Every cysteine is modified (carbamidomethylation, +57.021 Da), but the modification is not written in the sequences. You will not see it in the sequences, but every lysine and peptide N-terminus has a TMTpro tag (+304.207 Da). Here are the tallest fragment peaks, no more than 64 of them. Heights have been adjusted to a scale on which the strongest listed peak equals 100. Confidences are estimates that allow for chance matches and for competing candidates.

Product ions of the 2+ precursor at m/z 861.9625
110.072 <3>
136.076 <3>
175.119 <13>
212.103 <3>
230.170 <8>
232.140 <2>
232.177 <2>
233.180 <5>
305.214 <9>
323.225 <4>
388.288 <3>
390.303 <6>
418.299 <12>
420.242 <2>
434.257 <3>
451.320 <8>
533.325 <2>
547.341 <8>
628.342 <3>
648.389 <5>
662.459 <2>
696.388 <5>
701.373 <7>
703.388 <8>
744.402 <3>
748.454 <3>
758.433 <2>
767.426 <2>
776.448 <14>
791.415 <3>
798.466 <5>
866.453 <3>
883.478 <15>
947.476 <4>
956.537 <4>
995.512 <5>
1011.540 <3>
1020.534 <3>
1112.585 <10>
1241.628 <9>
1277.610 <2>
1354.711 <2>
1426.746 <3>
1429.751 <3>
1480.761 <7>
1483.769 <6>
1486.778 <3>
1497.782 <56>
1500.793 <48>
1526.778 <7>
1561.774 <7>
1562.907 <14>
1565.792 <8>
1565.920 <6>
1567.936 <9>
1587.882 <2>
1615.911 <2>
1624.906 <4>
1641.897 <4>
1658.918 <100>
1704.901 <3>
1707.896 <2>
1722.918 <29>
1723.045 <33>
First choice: LETQPM(+15.99)PNLFGR
P(correct): 90%
Modified residues: oxidation on M6; Elemental formula: C70[13C]7H124N18[15N]2O22S; Calculated monoisotopic mass: 1721.9095 Da; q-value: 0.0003; Taxon: Python bivittatus; Neutral mass: 1721.910 Da
Peak assignments:
175.119: y1
232.140: y2
305.214: tag ion
390.303: a1
418.299: b1
547.341: b2
648.389: b3
703.388: y6
748.454: a4
758.433: b4-H2O
776.448: b4
883.478: y8-CH4SO
947.476: y8
956.537: b6-CH4SO
1011.540: y9-CH4SO
1020.534: b6
1112.585: y10-CH4SO
1241.628: y11-CH4SO
1722.918: prec

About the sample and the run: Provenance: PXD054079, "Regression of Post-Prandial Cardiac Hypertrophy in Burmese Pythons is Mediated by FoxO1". The analysed material came from Python bivittatus. Enzymatic digestion was performed using trypsin. Tandem mass spectra were obtained on Q Exactive HF-X. These are deconvoluted peaks, so an ion of higher charge, the precursor included, can appear at its 1+ m/z.